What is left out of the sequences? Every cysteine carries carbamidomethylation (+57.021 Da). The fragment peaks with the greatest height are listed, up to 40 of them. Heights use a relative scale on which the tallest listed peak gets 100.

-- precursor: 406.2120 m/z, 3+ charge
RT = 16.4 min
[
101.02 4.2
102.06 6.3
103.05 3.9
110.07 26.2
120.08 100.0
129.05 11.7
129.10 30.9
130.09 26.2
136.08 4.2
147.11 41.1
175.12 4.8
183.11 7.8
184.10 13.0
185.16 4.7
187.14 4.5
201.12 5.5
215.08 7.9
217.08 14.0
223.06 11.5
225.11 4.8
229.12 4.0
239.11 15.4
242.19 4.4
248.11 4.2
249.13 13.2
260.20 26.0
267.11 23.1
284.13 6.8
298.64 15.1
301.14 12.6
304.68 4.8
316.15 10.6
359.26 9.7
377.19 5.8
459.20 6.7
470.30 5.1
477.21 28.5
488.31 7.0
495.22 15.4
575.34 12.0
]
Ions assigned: 147.11 (y1); 260.20 (y2); 359.26 (y3); 488.31 (y4); 575.34 (y5); 267.11 (b2); 495.22 (b3); 248.11 (b3++); 129.10 (y1-H2O); 130.09 (y1-NH3); 242.19 (y2-H2O); 470.30 (y4-H2O); 477.21 (b3-H2O); 201.12 (internal EV-CO); 217.08 (internal SE); 229.12 (internal EV); 316.15 (internal SEV); 102.06 (E immonium); 110.07 (H immonium); 120.08 (F immonium)
Candidates, best first: {"HEK[Succinyl]FSEVLK": "99%"}
Intensity explained: 71% | Bond coverage: 7 of 8 | Organism: Mus musculus | Measured neutral mass: 1215.614 Da | Stretches of unproven order: H1-E2

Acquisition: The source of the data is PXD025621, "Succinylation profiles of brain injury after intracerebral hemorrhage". Biological source: Mus musculus. Sample details: strain: C57BL/6; material: brain tissue; treatment: sham (saline injection); time: 3 days after surgery; extract: succinyllysine-enriched peptides. Digestion protease: trypsin. MS instrument: Q Exactive HF | fragmentation: HCD.